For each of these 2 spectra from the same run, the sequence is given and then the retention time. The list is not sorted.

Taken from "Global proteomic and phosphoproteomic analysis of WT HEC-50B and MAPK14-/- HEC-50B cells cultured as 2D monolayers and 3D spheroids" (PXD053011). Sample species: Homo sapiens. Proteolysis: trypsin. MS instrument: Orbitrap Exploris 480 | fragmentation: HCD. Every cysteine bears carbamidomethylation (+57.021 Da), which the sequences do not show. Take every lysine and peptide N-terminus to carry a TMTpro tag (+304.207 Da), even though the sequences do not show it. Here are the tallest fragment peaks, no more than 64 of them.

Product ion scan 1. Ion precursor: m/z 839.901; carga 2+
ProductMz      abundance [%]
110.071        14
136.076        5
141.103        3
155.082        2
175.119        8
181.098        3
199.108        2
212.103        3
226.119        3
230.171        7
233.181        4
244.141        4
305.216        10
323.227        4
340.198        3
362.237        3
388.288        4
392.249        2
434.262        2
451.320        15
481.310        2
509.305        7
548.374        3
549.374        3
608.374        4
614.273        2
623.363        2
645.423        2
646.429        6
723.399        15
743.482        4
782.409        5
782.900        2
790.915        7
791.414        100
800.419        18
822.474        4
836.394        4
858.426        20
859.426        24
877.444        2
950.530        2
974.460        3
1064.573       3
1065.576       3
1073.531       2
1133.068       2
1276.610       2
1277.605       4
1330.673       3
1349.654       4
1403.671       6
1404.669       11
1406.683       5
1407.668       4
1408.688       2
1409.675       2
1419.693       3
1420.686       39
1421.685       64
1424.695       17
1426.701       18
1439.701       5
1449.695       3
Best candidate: GFVDVQNCIS[+79.9663]R
How sure: very high, 99%
Interpreted peaks: y1+ (175.119), y2-H3PO4+ (244.141), whole tag (305.216), b1+ (362.237), a2+ (481.310), b2+ (509.305), b3+ (608.374), b4+ (723.399), p-H3PO4++ (790.915), b5+ (822.474), y7-H3PO4+ (858.426), b6+ (950.530), b7+ (1064.573), b7+ isotope (1065.576)
RT: 51.7 min

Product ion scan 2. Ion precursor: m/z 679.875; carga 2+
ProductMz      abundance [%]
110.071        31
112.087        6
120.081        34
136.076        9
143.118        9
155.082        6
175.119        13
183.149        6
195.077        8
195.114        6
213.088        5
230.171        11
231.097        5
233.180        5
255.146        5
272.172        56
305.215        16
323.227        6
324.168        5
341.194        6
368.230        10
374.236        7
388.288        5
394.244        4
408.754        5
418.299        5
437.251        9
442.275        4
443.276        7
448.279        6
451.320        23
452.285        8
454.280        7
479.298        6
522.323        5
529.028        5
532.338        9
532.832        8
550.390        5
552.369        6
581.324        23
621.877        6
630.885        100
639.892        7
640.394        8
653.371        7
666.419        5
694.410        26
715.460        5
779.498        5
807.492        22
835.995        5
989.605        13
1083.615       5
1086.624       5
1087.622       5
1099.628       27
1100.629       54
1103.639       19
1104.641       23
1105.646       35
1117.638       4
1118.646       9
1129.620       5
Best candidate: FELILS[+79.9663]PR
How sure: very high, 99%
Interpreted peaks: immonium R-NH3 (112.087), immonium F (120.081), y1+ (175.119), y2-NH3+ (255.146), y2+ (272.172), whole tag (305.215), y5-H2O++ (324.168), y3-H3PO4+ (341.194), b1+ (452.285), y4-H3PO4+ (454.280), b2+ (581.324), p-H3PO4++ (630.885), a3+ (666.419), b3+ (694.410), a4+ (779.498), b4+ (807.492), b6-H3PO4+ (989.605)
RT: 73.3 min